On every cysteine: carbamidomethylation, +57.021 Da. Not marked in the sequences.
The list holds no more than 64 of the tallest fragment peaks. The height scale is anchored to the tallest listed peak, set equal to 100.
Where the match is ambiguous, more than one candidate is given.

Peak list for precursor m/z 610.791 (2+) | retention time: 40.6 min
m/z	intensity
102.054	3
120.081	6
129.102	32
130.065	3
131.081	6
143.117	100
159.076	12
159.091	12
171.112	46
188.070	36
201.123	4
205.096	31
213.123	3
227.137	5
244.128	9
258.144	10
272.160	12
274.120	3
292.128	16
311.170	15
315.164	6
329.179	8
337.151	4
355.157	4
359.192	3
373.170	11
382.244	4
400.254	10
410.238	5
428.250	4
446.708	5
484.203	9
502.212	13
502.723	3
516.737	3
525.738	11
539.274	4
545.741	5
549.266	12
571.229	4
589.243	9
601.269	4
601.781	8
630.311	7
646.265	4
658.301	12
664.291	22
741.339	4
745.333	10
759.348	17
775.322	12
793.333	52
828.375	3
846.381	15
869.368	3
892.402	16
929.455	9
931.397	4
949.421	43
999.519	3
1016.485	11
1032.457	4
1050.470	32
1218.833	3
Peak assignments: 143.117: a_2 | 793.333: y_6 | 171.112: b_2 | 949.421: y_8 | 1050.470: y_9 | 205.096: y_1 | 664.291: y_5 | 892.402: y_7 | 292.128: y_2 | 311.170: b_4-H2O | 502.212: internal-EDKE | 272.160: b_3 | 159.076: internal-TG | 159.091: imm W | 775.322: y_6-H2O | 549.266: y_4 | 1016.485: b_10 | 525.738: y_9^2+ | 373.170: internal-EDK | 258.144: internal-KE | 400.254: a_5 | 929.455: b_9 | 244.128: internal-DK | 329.179: b_4 | 601.781: precursor-H2O^2+ | 131.081: internal-TG-CO | 446.708: y_7^2+ | 410.238: b_5-H2O | 428.250: b_5 | 355.157: internal-EDK-H2O | 1032.457: y_9-H2O | 516.737: y_9-H2O^2+ | 102.054: imm E | 274.120: y_2-H2O
Peptide candidates:
- GITGVEDKESW, 0.99
Molecular formula: C53H81N13O20; Matched intensity: 71%; Neutral mass: 1219.567 Da

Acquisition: The sample was taken from Homo sapiens. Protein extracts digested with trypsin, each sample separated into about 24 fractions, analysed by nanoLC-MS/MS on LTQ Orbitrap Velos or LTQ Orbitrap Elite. Fragmented by HCD.